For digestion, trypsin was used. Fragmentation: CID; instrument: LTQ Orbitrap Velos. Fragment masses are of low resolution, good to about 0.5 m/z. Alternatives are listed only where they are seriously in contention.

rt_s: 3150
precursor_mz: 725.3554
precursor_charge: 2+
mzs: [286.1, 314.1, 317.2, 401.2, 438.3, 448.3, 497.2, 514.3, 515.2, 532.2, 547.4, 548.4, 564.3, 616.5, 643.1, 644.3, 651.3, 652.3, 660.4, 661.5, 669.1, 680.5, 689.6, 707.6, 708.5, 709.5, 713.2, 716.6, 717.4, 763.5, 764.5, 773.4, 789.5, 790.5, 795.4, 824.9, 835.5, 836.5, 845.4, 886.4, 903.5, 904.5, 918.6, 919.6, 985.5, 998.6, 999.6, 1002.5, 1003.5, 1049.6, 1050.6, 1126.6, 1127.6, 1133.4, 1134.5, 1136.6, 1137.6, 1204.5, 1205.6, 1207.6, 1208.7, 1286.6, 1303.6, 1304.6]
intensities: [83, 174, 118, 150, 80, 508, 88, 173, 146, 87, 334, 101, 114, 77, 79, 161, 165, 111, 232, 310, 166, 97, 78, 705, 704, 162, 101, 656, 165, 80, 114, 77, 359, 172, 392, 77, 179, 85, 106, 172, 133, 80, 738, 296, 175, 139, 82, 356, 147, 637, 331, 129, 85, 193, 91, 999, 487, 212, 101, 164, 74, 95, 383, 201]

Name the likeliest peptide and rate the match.
AGNASMEEIVMAVK, firm, 99%

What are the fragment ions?
286.1 a4, 314.1 b4, 317.2 y3, 401.2 b5, 448.3 y4, 514.3 b6-H2O, 532.2 b6, 547.4 y5, 548.4 y5 isotope, 643.1 b7-H2O, 644.3 b7-NH3, 660.4 y6, 661.5 y12 2+, 716.6 precursor-H2O 2+, 773.4 b8-NH3, 789.5 y7, 790.5 y7 isotope, 886.4 b9-NH3, 903.5 b9, 904.5 b9 isotope, 918.6 y8, 919.6 y8 isotope, 985.5 b10-NH3, 1002.5 b10, 1003.5 b10 isotope, 1049.6 y9, 1050.6 y9 isotope, 1133.4 b11, 1134.5 b11 isotope, 1136.6 y10, 1137.6 y10 isotope, 1204.5 b12, 1205.6 b12 isotope, 1207.6 y11, 1208.7 y11 isotope, 1286.6 b13-NH3, 1303.6 b13

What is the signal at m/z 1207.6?
The peak at m/z 1207.6 comes from y11, that is, the last 11 residues (ASMEEIVMAVK), charge 1+.

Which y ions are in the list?
y3, y4, y5, y6, y7, y8, y9, y10, y11 and y12.

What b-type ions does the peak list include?
b4, b5, b6, b9, b10, b11, b12 and b13.